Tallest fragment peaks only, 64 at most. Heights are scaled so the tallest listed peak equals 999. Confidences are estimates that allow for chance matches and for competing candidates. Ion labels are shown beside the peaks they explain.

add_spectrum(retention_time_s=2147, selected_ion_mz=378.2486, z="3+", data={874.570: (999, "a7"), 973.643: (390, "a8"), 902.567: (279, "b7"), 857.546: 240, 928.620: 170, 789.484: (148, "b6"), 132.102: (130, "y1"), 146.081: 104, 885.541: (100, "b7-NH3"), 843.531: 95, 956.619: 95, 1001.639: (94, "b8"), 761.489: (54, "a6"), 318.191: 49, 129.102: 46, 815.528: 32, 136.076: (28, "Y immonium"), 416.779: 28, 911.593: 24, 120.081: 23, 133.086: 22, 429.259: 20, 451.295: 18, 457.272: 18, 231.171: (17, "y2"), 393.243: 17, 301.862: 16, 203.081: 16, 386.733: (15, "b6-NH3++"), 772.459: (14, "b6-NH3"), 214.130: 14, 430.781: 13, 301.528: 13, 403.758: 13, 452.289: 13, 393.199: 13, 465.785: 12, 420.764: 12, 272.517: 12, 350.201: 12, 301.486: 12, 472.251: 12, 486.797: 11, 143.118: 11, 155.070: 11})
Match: RRKKYGIVL
Conf.: highly likely
Chemical formula: C52H93N17O11
Error: -0.1 ppm
Share of listed intensity explained: 65%
Protein: General transcription factor IIF subunit 1 (GTF2F1, P35269)
Protein positions: 80-88
Organism: Homo sapiens
Neutral mass: 1131.724 Da
Order not shown by the fragments: R1-G6

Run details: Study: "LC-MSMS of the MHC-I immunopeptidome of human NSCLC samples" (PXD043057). Material from Homo sapiens was analysed. Conditions of this sample: material: lung tumor tissue; clinical group: non-small cell lung carcinoma; extract: MHC class I immunoprecipitation (W6/32), eluted peptides. No digest: the peptides were measured without adding a protease. Mass spectrometer: orbitrap.